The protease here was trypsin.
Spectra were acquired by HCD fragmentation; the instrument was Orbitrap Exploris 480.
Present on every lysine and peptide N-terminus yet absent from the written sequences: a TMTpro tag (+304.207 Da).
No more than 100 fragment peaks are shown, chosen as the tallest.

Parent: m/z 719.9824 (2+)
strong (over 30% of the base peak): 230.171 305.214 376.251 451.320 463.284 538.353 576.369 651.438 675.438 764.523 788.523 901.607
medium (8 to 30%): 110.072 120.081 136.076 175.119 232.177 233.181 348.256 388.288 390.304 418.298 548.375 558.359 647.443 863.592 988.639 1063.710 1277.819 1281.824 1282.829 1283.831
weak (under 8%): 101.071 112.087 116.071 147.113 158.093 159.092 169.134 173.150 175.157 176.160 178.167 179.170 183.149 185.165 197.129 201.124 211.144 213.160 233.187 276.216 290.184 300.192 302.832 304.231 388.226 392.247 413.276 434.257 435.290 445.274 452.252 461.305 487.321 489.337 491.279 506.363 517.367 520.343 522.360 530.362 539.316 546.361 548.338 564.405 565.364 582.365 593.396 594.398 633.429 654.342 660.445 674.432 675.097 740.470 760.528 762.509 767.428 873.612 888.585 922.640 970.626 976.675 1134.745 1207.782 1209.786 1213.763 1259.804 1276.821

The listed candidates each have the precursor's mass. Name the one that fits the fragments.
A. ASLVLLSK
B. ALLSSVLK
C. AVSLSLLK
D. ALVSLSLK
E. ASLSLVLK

Answer A: ASLVLLSK.

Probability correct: 0.99
Fragment assignments: 451.320 = y1 +K, 538.353 = y2 +S, 651.438 = y3 +L, 764.523 = y4 +L, 863.592 = y5 +V, 976.675 = y6 +L, 1063.710 = y7 +S, 376.251 = b1 +A, 463.284 = b2 +S, 576.369 = b3 +L, 675.438 = b4 +V, 788.523 = b5 +L, 901.607 = b6 +L, 988.639 = b7 +S, 520.343 = y2-H2O, 633.429 = y3-H2O, 445.274 = b2-H2O, 558.359 = b3-H2O, 970.626 = b7-H2O, 348.256 = a1, 435.290 = a2, 548.375 = a3, 647.443 = a4, 760.528 = a5, 873.612 = a6, 185.165 = internal LV-CO, 201.124 = internal SL, 213.160 = internal LV, 300.192 = internal SLV, 413.276 = internal SLVL, 305.214 = tag ion